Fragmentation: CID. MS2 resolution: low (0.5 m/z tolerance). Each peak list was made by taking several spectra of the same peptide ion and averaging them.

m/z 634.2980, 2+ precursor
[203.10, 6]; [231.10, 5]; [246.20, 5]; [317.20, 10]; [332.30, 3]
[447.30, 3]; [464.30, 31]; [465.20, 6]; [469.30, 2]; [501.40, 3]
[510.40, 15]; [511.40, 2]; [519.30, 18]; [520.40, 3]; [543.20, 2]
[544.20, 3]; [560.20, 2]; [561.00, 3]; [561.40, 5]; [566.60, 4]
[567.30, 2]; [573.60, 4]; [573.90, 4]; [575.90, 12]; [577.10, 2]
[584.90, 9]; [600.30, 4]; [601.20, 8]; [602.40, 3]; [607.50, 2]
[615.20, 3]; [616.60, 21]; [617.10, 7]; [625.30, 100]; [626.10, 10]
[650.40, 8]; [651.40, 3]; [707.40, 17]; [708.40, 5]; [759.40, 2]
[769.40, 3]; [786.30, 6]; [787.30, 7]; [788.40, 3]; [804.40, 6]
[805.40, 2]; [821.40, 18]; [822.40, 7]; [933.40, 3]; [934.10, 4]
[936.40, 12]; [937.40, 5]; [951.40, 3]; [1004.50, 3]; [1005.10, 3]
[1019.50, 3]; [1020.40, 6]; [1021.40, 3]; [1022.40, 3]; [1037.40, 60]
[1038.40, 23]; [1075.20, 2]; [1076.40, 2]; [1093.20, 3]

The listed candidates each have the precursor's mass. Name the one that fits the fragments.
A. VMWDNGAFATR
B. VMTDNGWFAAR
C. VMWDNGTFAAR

B, VMTDNGWFAAR. Series b and y, matched ions: 5 for A, 18 for B and 11 for C.

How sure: near certain
Peaks accounted for: 246.20 = y2+ +AR, 317.20 = y3+ +A, 464.30 = y4+ +F, 650.40 = y5+ +W, 707.40 = y6+ +G, 821.40 = y7+ +N, 936.40 = y8+ +D, 1037.40 = y9+ +T, 519.30 = y9++, 584.90 = y10++ +M, 231.10 = b2+ +VM, 332.30 = b3+ +T, 951.40 = b8+, 1022.40 = b9+ +A, 1019.50 = y9-H2O+, 510.40 = y9-H2O++, 575.90 = y10-H2O++, 543.20 = b5-H2O+, 544.20 = b5-NH3+, 600.30 = b6-H2O+, 601.20 = b6-NH3+, 786.30 = b7-H2O+, 787.30 = b7-NH3+, 933.40 = b8-H2O+, 1004.50 = b9-H2O+, 1076.40 = b10-NH3+, 203.10 = a2+, 625.30 = precursor-H2O++, 465.20 = y4+ iso1, 651.40 = y5+ iso1, 708.40 = y6+ iso1, 788.40 = b7-NH3+ iso1, 822.40 = y7+ iso1, 937.40 = y8+ iso1, 1038.40 = y9+ iso1